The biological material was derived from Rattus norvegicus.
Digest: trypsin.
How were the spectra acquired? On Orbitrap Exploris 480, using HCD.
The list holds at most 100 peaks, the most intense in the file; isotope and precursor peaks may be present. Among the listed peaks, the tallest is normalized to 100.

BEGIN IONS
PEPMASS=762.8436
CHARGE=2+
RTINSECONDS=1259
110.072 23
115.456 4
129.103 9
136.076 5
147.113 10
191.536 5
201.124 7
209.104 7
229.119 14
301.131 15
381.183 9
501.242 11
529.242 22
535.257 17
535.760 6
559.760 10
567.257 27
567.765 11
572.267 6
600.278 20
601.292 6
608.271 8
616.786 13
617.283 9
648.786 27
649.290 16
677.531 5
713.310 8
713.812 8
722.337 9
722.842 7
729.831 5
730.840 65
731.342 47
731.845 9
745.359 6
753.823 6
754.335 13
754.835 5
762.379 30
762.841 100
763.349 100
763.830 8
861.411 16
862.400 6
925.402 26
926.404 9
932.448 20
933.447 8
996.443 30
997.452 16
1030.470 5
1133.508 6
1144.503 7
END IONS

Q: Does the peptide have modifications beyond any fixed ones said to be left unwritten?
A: Yes, it has oxidation on M13.

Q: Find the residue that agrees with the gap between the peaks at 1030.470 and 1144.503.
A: The observed gap, 114.033, agrees with the residue mass of asparagine (N), 114.043.

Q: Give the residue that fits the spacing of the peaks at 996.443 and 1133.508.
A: The peaks are 137.065 apart, matching histidine (H) with residue mass 137.059.

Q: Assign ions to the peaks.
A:
mz,ion
147.113,y1 +K
381.183,y3 +SM[Oxidation]
925.402,y9
996.443,y10 +A
1133.508,y11 +H
567.257,y11 2+
648.786,y12 2+ +Y
713.310,y13 2+ +E
229.119,b2 +VE
529.242,b4 +YH
600.278,b5 +A
1030.470,b10
1144.503,b11 +N
129.103,y1-H2O
861.411,y9-CH4SO
932.448,y10-CH4SO
535.257,y11-CH4SO 2+
616.786,y12-CH4SO 2+
201.124,a2
730.840,p-CH4SO 2+
754.335,p-NH3 2+
762.841,p 2+
209.104,HA internal
301.131,YH internal
110.072,imm. H
136.076,imm. Y
535.760,y11-CH4SO 2+ iso1
617.283,y12-CH4SO 2+ iso1
649.290,y12 2+ iso1
713.812,y13 2+ iso1
731.342,p-CH4SO 2+ iso1
731.845,p-CH4SO 2+ iso2
754.835,p-NH3 2+ iso1
763.349,p 2+ iso1
926.404,y9 iso1
933.447,y10-CH4SO iso1
997.452,y10 iso1

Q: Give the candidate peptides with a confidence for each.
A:
#1 VEYHAGGSTQNSM[Oxidation]K	almost certain, 99%

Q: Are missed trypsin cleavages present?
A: None.

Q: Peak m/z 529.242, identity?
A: That's b4 at m/z 529.242, in other words the first 4 residues (VEYH), charge 1+.

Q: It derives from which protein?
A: Adenosine kinase (Adk, Q64640), residues 74 to 87.

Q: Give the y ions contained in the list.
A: y1, y3, y9, y10, y11, y12 and y13.